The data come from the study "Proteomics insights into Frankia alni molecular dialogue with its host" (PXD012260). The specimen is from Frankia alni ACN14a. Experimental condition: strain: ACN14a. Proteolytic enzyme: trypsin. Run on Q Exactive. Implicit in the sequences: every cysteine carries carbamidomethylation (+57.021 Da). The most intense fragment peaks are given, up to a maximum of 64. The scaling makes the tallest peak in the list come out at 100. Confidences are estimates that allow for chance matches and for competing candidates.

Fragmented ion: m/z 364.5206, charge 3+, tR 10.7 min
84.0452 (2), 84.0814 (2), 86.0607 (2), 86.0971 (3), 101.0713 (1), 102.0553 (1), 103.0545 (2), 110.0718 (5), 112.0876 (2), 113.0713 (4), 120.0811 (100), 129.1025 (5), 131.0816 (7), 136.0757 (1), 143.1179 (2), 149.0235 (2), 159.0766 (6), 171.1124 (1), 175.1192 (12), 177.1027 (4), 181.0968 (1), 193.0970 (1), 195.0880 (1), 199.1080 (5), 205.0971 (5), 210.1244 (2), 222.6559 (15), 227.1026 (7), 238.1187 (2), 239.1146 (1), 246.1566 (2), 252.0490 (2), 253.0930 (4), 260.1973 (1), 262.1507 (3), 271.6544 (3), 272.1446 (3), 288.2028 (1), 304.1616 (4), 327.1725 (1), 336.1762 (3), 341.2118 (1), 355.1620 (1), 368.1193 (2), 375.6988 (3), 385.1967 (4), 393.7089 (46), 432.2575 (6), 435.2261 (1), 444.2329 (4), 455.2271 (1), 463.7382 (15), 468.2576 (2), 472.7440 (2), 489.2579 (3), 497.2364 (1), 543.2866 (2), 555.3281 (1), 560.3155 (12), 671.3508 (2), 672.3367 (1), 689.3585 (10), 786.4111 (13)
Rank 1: FGTPEQKER (secure)
Formula: C47H74N14O16
Cleavages seen: 8 of 8
Protein match: Acyl-CoA dehydrogenase (FRAAL3561, Q0RJV6)
Residues: 113-121
Precursor neutral mass: 1090.540 Da
Fragment annotation:
y1	175.1192
y2	304.1616
y3	432.2575
y4	560.3155
y5	689.3585
y6	786.4111
y6^2+	393.7089
y7^2+	444.2329
y8^2+	472.7440
b2	205.0971
y4-NH3	543.2866
y4-H2O^2+	271.6544
y4-NH3^2+	272.1446
y5-H2O	671.3508
y5-NH3	672.3367
y5-H2O^2+	336.1762
y6-NH3^2+	385.1967
y7-H2O^2+	435.2261
y8-H2O^2+	463.7382
a2	177.1027
internal GT-CO	131.0816
internal GT	159.0766
internal TP-CO	171.1124
internal TP-H2O	181.0968
internal TP	199.1080
internal PE	227.1026
internal PEQ	355.1620
imm E-H2O	84.0452
imm K-NH3	84.0814
imm Q	101.0713
imm E	102.0553
imm R-NH3	112.0876
imm F	120.0811